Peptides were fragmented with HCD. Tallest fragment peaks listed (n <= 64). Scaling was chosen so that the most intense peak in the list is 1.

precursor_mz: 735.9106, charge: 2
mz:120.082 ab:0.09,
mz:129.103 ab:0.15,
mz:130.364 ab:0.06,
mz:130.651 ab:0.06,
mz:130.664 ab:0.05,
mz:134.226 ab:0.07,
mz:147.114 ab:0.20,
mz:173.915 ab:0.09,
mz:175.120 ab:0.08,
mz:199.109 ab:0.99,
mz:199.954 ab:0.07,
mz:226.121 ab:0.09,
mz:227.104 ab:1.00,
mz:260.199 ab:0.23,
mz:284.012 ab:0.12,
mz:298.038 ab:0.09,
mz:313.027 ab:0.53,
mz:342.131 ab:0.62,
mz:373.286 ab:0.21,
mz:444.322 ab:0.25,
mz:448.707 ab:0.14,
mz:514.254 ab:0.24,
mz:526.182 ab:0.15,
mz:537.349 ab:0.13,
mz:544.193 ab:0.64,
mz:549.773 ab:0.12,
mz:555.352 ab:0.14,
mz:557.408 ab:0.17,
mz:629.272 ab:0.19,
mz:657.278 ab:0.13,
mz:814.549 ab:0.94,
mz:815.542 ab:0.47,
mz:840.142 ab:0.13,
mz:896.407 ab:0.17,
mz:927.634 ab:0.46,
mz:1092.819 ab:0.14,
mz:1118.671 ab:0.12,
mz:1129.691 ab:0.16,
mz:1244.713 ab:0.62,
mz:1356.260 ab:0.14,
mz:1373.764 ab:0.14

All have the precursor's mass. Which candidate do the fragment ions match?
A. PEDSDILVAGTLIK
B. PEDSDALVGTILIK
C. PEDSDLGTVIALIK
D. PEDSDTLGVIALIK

Result: C, PEDSDLGTVIALIK.

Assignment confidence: 99%
Annotated peaks: 129.103 = y1-H2O; 147.114 = y1; 199.109 = a2; 227.104 = b2; 260.199 = y2; 342.131 = b3; 373.286 = y3; 444.322 = y4; 526.182 = b5-H2O; 544.193 = b5; 557.408 = y5; 657.278 = b6; 814.549 = y8; 896.407 = b9-H2O; 927.634 = y9; 1129.691 = y11; 1244.713 = y12; 1373.764 = y13